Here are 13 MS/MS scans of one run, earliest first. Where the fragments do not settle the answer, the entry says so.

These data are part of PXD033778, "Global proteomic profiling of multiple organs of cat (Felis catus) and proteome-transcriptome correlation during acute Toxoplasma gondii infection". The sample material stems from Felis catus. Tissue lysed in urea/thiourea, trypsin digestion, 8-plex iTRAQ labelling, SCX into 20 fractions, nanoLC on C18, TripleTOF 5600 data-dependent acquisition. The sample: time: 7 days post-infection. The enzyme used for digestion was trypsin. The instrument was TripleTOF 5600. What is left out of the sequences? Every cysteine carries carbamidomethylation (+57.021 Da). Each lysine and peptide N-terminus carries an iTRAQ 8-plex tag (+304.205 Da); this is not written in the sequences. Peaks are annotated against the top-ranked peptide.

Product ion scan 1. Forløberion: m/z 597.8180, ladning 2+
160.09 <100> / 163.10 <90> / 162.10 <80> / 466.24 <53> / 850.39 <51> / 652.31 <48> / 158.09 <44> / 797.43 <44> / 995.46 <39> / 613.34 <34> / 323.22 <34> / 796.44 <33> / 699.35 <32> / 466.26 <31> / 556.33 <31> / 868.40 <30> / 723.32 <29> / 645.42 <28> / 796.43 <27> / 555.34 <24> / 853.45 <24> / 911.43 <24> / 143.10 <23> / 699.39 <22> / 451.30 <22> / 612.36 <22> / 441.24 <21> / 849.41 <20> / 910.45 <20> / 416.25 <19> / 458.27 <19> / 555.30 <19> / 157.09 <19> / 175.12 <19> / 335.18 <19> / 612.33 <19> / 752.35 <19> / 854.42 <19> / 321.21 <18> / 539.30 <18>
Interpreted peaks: nothing assigned
Top hit: unassigned

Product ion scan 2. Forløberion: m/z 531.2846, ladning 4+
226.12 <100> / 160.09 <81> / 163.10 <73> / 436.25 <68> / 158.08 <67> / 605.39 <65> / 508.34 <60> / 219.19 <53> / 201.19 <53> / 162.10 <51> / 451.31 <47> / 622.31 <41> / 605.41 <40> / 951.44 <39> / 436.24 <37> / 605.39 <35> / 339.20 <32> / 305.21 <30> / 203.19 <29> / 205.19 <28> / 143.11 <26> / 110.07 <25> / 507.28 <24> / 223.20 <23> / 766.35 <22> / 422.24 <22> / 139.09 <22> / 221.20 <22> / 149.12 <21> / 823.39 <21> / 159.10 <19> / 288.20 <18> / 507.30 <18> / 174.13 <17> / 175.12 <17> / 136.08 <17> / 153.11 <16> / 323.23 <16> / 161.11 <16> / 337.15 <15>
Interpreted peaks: nothing assigned
Top hit: no reliable match

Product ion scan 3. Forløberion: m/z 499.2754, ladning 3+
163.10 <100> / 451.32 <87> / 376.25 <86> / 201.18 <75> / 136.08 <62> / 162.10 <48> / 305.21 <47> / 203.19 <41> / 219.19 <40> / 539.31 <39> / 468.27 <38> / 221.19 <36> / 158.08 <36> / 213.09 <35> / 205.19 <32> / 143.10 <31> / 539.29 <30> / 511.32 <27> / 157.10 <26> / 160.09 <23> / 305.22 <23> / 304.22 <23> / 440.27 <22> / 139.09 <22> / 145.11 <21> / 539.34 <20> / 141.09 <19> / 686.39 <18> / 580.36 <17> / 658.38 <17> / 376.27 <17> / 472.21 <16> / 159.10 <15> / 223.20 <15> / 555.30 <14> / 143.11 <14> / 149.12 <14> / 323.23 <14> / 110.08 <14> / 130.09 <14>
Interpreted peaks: y1 451.32; b1 376.25; imm. Y 136.08; b2 539.31; a2 511.32; b3 686.39; y2 580.36; a3 658.38
Top hit: AYFETEK 0.65

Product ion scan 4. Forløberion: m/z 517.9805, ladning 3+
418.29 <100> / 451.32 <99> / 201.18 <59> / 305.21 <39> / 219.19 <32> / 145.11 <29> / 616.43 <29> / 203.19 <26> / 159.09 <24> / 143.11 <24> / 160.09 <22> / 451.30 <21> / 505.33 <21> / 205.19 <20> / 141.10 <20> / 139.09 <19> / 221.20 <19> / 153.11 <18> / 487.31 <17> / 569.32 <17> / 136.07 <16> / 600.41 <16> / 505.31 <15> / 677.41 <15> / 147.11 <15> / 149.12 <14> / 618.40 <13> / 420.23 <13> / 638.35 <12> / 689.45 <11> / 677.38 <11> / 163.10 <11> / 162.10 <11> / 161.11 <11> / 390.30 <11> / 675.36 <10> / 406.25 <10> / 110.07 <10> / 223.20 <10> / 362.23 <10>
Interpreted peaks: b1 418.29; y1 451.32; cleaved tag 305.21; b2 505.33; b2-H2O 487.31; b3-H2O 600.41; b4 689.45; a1 390.30
Top hit: ISLAPTDVK 0.25

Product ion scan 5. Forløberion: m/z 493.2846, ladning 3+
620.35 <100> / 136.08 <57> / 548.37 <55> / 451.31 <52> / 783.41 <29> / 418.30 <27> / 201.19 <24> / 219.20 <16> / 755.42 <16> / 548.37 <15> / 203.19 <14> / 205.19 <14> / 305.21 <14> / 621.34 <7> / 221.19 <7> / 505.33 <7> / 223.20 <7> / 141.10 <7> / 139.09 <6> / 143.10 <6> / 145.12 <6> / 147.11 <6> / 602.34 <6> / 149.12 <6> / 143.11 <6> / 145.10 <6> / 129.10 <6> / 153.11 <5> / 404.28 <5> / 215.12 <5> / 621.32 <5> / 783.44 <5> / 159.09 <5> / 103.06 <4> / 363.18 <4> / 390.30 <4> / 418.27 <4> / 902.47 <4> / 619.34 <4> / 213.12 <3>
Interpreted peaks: nothing assigned
Top hit: no reliable match

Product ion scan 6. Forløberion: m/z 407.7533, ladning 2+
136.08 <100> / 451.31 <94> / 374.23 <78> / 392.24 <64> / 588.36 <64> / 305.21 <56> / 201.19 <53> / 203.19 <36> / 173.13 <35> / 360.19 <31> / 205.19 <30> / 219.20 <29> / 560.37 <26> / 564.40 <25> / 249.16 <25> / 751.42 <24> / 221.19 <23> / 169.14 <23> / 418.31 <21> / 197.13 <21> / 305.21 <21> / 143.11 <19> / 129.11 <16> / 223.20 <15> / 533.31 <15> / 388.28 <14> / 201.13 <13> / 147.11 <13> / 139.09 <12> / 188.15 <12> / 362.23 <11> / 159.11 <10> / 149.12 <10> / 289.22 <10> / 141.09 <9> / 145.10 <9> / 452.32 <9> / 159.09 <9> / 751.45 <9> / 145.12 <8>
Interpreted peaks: nothing assigned
Top hit: unknown

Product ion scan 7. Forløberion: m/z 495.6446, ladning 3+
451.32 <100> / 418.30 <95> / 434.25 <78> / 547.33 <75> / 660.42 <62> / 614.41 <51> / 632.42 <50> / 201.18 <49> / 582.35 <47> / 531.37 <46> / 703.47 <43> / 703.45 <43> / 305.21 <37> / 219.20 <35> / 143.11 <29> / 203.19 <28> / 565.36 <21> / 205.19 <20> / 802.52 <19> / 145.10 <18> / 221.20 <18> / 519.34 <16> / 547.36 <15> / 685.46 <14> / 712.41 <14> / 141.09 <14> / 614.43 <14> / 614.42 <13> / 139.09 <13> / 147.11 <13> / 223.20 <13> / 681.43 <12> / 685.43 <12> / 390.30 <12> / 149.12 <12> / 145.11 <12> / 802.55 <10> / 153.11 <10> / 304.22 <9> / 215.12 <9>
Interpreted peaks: nothing assigned
Top hit: unidentified

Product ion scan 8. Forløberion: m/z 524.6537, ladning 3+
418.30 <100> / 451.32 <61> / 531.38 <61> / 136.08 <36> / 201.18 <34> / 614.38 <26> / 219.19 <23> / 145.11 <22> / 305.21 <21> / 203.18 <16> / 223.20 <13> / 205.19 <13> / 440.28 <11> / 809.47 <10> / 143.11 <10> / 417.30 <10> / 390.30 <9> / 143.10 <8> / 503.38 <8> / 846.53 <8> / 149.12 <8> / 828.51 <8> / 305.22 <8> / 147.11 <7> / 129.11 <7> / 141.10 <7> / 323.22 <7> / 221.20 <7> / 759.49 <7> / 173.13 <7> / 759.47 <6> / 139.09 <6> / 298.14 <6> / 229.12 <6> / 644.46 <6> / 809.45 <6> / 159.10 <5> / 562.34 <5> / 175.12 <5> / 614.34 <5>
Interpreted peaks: b1 418.30; y1 451.32; b2 531.38; imm. Y 136.08; b4 809.47; a1 390.30; a2 503.38; y2-NH3 562.34
Top hit: ILYDALQK 0.60

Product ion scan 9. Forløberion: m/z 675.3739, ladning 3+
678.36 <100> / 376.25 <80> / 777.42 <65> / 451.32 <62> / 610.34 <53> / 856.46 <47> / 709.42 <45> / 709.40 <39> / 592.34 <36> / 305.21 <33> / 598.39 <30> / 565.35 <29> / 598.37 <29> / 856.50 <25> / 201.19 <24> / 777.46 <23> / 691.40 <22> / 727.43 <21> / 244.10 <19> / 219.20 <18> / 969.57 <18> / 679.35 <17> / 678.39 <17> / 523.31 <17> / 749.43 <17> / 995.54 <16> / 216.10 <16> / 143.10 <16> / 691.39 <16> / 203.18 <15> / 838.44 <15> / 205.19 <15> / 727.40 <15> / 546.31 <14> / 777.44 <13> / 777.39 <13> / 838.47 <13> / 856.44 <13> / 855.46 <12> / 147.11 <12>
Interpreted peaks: nothing assigned
Top hit: none found

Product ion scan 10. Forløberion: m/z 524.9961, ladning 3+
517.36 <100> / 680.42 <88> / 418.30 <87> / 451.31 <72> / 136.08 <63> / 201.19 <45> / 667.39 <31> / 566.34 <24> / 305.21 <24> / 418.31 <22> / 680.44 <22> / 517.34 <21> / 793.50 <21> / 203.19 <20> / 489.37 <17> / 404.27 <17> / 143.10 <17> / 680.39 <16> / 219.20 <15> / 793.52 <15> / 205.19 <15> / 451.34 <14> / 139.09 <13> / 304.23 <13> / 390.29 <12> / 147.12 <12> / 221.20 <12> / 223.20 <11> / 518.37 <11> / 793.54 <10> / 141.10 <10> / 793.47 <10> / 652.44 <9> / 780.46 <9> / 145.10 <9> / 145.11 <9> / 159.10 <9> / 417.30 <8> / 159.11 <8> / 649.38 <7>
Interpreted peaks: b2 517.36; b3 680.42; b1 418.30; y1 451.31; imm. Y 136.08; y3 667.39; y2 566.34; cleaved tag 305.21; a2 489.37; b4 793.52; a1 390.29; a3 652.44; y4 780.46; y3-H2O 649.38
Top hit: LVYLLTDK 0.95
Monoisotopic mass: 1571.9748 Da
Share of listed intensity explained: 59%

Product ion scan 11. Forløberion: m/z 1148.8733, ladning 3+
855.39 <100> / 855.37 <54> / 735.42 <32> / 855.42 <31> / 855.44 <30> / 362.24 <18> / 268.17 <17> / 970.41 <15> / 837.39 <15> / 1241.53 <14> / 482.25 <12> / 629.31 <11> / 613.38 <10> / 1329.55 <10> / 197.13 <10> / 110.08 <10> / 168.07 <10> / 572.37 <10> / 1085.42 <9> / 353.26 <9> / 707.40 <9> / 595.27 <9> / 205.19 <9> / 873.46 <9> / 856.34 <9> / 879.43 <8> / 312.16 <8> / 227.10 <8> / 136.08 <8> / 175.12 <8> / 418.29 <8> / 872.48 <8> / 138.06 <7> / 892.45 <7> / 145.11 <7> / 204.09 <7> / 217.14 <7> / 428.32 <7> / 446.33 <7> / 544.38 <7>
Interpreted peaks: nothing assigned
Top hit: not identified

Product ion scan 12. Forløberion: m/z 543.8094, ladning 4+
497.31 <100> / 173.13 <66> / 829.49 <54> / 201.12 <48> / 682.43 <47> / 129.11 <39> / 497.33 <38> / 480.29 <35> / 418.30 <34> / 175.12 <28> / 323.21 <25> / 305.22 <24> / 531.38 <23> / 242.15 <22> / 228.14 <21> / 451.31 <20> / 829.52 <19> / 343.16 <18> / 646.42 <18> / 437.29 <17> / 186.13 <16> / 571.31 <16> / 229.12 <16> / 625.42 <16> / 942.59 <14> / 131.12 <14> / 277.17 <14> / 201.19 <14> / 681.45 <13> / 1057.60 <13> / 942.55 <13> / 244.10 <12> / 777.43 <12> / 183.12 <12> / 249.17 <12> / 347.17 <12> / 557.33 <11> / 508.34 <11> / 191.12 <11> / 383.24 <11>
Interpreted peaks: nothing assigned
Top hit: no confident match

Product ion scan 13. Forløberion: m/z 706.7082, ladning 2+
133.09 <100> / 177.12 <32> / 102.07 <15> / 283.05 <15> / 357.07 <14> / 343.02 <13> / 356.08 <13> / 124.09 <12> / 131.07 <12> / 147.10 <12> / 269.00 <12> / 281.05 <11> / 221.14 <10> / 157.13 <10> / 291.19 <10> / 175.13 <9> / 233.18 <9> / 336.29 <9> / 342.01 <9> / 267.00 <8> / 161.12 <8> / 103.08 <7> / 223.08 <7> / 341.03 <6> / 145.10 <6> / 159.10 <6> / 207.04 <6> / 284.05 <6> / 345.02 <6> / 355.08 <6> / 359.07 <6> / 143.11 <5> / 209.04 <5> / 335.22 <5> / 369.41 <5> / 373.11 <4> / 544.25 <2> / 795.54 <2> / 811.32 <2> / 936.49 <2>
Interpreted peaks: nothing assigned
Top hit: unidentified